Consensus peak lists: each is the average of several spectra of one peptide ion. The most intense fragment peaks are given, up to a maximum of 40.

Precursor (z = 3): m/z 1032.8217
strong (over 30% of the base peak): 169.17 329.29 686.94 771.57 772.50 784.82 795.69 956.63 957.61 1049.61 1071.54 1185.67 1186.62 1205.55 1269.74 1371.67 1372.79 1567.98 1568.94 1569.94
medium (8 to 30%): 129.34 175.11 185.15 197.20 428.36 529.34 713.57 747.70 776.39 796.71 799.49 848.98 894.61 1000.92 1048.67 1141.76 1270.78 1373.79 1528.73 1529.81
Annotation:
- 1568.94: y14
- 329.29: y3
- 1186.62: y11
- 686.94: y12^2+
- 1569.94: y14 isotope
- 956.63: y9
- 1071.54: y10
- 894.61: b9-H2O
- 713.57: y7
- 185.15: b2
- 428.36: y4
- 529.34: y5
- 1528.73: b16
- 848.98: y16^2+
- 1529.81: b16 isotope
- 175.11: y1
- 1000.92: y29^3+
Match: PSSSHDTTVTTTNAGAPVWN(+0.98)DNEALTVGPR (fair) / PSSSHDTTVTTTN(+0.98)AGAPVWNDNEALTVGPR (speculative) / PSSSHDTTVTTTNAGAPVWNDN(+0.98)EALTVGPR (speculative)
Positional isomers that this scan does not fully resolve.
Source protein: Catalase isozyme 3 (CAT3, P18123); Position in protein: 10-39

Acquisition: The sample was sourced from Zea mays. Fragmentation method: HCD. Fragment m/z values are accurate only to about 0.5.